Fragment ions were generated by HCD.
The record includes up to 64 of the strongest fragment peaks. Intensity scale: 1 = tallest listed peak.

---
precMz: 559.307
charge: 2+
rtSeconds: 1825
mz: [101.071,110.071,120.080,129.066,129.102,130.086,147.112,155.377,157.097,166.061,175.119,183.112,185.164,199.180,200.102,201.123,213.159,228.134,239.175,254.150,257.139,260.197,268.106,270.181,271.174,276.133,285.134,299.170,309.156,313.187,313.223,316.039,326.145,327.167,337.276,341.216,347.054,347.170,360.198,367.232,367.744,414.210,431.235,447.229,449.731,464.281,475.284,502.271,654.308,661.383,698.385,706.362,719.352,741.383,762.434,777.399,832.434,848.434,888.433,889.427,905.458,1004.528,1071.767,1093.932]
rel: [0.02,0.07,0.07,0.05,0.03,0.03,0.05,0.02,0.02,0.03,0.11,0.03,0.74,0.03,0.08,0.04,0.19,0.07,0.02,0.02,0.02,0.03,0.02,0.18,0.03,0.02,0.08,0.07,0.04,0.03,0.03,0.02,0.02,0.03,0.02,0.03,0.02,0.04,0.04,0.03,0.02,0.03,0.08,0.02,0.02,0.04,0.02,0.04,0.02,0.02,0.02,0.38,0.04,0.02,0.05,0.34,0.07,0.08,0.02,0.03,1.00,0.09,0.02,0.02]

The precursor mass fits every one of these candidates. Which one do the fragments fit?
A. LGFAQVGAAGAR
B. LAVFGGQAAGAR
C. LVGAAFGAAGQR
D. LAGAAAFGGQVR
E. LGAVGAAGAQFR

Option C, LVGAAFGAAGQR.

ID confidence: very strong, 99%
Peak identities: {"imm(Q)": 101.071, "imm(F)": 120.080, "GA internal": 129.066, "VG-CO internal": 129.102, "VG internal": 157.097, "y(1)": 175.119, "a(2)": 185.164, "GAA internal": 200.102, "b(2)": 213.159, "VGA internal": 228.134, "b(3)": 270.181, "AFG internal": 276.133, "VGAA internal": 299.170, "a(4)": 313.223, "b(4)": 341.216, "GAAF internal": 347.170, "y(3)": 360.198, "y(4)-NH3": 414.210, "y(4)": 431.235, "y(5)": 502.271, "y(7)": 706.362, "y(8)": 777.399, "y(9)": 848.434, "y(10)-NH3": 888.433, "y(10)": 905.458, "y(11)": 1004.528}